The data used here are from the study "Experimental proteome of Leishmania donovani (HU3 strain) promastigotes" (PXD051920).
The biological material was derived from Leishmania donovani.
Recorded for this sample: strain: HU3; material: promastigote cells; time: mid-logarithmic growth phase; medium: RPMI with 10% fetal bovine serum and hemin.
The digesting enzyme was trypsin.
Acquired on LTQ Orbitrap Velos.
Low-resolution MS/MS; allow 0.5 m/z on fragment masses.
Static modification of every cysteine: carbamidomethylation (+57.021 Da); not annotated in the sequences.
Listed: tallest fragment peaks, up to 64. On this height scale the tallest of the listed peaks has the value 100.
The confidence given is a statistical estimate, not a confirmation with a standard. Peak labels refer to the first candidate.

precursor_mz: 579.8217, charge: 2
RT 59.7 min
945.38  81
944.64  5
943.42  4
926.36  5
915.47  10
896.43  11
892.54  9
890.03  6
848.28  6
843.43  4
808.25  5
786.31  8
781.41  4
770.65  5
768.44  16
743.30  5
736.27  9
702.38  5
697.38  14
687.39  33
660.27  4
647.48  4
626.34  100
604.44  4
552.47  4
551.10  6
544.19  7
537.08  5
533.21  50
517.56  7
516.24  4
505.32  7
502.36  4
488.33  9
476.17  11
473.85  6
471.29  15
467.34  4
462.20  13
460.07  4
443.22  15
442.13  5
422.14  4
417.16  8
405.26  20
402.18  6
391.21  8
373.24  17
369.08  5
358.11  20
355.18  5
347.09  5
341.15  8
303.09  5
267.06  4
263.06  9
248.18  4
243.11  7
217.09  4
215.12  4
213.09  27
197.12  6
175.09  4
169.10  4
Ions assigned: {"175.09": "y1 +R", "373.24": "y3 +PT", "626.34": "y6 +PGV", "697.38": "y7 +A", "768.44": "y8 +A", "896.43": "y9 +Q", "263.06": "b2 +YV", "391.21": "b3 +Q", "462.20": "b4 +A", "533.21": "b5 +A", "687.39": "b7 +PG", "786.31": "b8 +V", "355.18": "y3-H2O", "516.24": "b5-NH3"}
Best candidate: YVQAAPGVPTR (secure, 99%)
Chemical formula: C52H83N15O15 | Precursor error: +8.2 ppm | Backbone bonds with an ion: 7 of 10 | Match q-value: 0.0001 | Measured neutral mass: 1157.629 Da | Order taken from the database: Y1-V2, P6-G7, P9-T10